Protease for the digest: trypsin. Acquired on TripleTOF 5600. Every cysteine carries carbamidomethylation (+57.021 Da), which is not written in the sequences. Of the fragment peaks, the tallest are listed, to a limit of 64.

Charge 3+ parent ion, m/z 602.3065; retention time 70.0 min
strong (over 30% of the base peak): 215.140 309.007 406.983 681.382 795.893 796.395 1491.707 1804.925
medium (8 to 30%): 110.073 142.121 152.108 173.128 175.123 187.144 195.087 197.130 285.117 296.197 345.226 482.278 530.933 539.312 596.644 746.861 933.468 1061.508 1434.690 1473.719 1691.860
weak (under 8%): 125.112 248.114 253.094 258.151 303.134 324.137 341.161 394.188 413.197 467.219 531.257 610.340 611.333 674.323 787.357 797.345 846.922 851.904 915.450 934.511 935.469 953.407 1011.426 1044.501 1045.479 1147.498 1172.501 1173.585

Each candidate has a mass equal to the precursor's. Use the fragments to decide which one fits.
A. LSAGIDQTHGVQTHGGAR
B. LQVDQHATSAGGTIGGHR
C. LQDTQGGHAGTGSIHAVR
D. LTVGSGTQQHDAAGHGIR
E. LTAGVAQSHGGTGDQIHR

D; LTVGSGTQQHDAAGHGIR.

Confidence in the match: very strong
Ion assignments:
y(3): 345.23
y(4): 482.28
y(5): 539.31
y(6): 610.34
y(7): 681.38
y(8): 796.40
y(9): 933.47
y(10): 1061.51
y(10)(2+): 531.26
y(13)(2+): 674.32
y(14): 1434.69
y(15): 1491.71
y(16)(2+): 795.89
y(16)(3+): 530.93
b(2): 215.14
y(9)-18: 915.45
y(10)-17: 1044.50
y(15)-18: 1473.72
b(2)-18: 197.13
b(3)-18: 296.20
a(2): 187.14
int. GH: 195.09
int. HD: 253.09
imm(H): 110.07